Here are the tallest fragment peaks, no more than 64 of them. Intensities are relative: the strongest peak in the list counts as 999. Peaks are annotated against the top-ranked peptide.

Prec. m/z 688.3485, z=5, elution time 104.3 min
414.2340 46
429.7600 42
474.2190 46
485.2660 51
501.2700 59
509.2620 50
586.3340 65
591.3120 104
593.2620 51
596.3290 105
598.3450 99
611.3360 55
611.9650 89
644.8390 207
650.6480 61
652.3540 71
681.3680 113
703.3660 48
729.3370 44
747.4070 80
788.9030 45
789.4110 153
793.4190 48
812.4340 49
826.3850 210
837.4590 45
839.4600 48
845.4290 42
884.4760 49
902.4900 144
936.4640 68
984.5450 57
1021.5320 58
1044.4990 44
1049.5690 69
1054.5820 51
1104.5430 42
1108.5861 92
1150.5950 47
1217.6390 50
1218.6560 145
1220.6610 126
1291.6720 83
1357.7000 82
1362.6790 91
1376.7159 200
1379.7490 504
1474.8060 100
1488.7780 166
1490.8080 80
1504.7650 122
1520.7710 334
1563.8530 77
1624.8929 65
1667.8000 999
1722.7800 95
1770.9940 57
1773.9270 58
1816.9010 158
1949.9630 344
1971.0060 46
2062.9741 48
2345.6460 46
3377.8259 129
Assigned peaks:
m/z 837.4590: y15++
m/z 1770.9940: y16 +P
m/z 414.2340: b4
m/z 485.2660: b5 +A
m/z 598.3450: b6 +L
m/z 884.4760: b9 +TNA
m/z 1054.5820: b11 +VA
m/z 596.3290: b12++ +H
m/z 703.3660: b14++ +VD
m/z 1520.7710: b15 +D
m/z 1667.8000: b16 +M(ox)
m/z 1949.9630: b19 +PNA
m/z 650.6480: b19+++
Proposed peptides:
  KVADALTNAVAHVDDM(ox)PNALSALSDLHAHK(fo)LR (confidence 20%)
  KVADALTNAVAHVDDM(ox)PNALS(fo)ALSDLHAHKLR (confidence 5%)
  KVADALTNAVAHVDDM(ox)PNALSALS(fo)DLHAHKLR (confidence 5%)

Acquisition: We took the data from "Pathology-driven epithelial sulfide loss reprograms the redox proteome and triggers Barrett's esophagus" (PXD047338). Organism: Homo sapiens. Conditions of this sample: material: esophageal biopsy. Proteins were proteolysed with trypsin. Source instrument: timsTOF Pro 2.